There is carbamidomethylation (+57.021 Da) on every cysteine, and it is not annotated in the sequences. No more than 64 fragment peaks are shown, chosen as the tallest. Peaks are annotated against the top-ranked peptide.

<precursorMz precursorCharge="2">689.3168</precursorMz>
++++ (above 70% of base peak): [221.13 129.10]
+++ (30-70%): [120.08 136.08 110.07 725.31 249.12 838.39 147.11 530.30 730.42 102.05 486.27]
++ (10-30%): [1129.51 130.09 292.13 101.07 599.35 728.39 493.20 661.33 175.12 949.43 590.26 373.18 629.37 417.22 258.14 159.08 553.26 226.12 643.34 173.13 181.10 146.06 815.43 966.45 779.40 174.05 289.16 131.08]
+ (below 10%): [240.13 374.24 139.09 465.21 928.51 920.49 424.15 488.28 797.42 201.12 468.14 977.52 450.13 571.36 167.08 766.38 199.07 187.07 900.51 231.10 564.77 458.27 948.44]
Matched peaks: 101.07 is immonium Q, 102.05 is immonium E, 120.08 is immonium F, 129.10 is y1-H2O+, 130.09 is y1-NH3+, 136.08 is immonium Y, 147.11 is y1+, 221.13 is a2+, 249.12 is b2+, 258.14 is y2-H2O+, 553.26 is y4+, 725.31 is y6+, 838.39 is y7+, 948.44 is y8-H2O+, 949.43 is y8-NH3+, 966.45 is y8+, 1129.51 is y9+
Best match: TFYQIGDSW[Trp->Kynurenin]EK
Match confidence: 0.90
Modified residues: oxidation to kynurenine on W9
Theoretical neutral mass: 1376.6248 Da
Intensity explained: 50%
Order taken from the database: T1-F2, G6-D7, S8-E10

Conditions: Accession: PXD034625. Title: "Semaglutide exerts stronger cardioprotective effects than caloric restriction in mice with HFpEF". The sample derives from Mus musculus. Proteins from plasma digested with trypsin, peptides fractionated offline (Dionex Ultimate 3000), separated by Easy-nLC 1200 and measured on Orbitrap Exploris 480 or Q Exactive HF; DDA library runs, DIA for samples. Digestion was done with trypsin. Fragmentation = HCD.